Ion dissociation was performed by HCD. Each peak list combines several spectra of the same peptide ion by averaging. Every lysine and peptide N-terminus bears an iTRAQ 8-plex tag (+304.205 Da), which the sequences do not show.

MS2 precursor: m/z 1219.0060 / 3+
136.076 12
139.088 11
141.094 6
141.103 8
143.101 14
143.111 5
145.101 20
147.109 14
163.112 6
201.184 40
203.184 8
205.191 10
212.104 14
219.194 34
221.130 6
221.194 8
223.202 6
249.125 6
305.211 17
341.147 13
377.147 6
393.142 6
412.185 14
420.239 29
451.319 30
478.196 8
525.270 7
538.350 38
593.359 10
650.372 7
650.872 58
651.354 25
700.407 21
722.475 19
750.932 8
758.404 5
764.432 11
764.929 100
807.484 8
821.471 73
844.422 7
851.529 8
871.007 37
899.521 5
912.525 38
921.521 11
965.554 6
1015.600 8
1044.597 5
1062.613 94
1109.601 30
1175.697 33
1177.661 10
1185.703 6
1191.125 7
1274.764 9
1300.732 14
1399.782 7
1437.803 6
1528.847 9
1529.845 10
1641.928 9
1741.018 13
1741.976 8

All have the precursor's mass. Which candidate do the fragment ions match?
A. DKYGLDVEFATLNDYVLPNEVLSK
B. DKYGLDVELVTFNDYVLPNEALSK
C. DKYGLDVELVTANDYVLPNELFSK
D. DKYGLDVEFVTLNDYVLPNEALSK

DKYGLDVELVTFNDYVLPNEALSK, labeled B.

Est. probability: 99%
Fragment assignments: 451.319 y1+ | 538.350 y2+ | 722.475 y4+ | 851.529 y5+ | 965.554 y6+ | 1062.613 y7+ | 1175.697 y8+ | 1274.764 y9+ | 1437.803 y10+ | 420.239 b1+ | 1015.600 b3+ | 1185.703 b5+ | 593.359 b5++ | 1300.732 b6+ | 650.872 b6++ | 1399.782 b7+ | 700.407 b7++ | 1528.847 b8+ | 764.929 b8++ | 1641.928 b9+ | 821.471 b9++ | 1741.018 b10+ | 871.007 b10++ | 921.521 b11++ | 1109.601 b14++ | 1191.125 b15++ | 1044.597 y7-H2O+ | 912.525 b11-H2O++ | 212.104 internal PN | 221.130 internal TF-CO | 249.125 internal TF | 341.147 internal PNE | 377.147 internal FND | 393.142 internal NDY | 412.185 internal PNEA | 478.196 internal TFND | 525.270 internal PNEAL | 136.076 imm. Y | 305.211 whole tag | 1529.845 b8+ isotope